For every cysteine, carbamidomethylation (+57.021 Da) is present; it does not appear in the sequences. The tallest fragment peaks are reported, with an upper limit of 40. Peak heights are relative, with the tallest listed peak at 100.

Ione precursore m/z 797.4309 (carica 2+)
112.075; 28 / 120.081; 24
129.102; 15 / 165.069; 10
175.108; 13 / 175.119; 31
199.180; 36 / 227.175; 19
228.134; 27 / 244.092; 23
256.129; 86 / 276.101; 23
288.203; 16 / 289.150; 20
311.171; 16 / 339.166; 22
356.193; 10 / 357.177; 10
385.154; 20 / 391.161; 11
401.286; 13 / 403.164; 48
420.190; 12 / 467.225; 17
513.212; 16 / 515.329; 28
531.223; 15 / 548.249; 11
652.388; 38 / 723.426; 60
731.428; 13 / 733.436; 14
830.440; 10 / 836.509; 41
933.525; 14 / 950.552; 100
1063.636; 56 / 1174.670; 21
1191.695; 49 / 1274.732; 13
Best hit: [Carbamyl]-N[Deamidated]LMQLNLAHNILR 99%
Modifications: carbamylation on the N-terminus and deamidation on N1 | Chemical formula: C68H116N22O20S | Calculated monoisotopic mass: 1592.8457 Da | Precursor error: +1.0 ppm | Intensity explained: 63% | Backbone bonds with an ion: 10 of 12 | Observed mass: 1592.847 Da | Order taken from the database: N1-M3
Explained peaks: 175.12 [y1]; 199.18 [int IL-CO]; 227.18 [int IL]; 228.13 [int LN]; 288.20 [y2]; 356.19 [int QLN]; 385.15 [b3-H2O]; 401.29 [y3]; 403.16 [b3]; 513.21 [b4-H2O]; 515.33 [y4]; 531.22 [b4]; 652.39 [y5]; 723.43 [y6]; 836.51 [y7]; 933.53 [y8-NH3]; 950.55 [y8]; 1063.64 [y9]; 1174.67 [y10-NH3]; 1191.70 [y10]

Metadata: In terms of species, the sample is from Homo sapiens. Experimental condition: clinical group: histologically normal; time: adult; material: frontal cortex; extract: basic reversed-phase peptide fractionation; method: basic reversed-phase fractionation, LTQ Orbitrap Elite; fraction: 12. Digestion of the proteins employed trypsin. Fragmentation was carried out by HCD.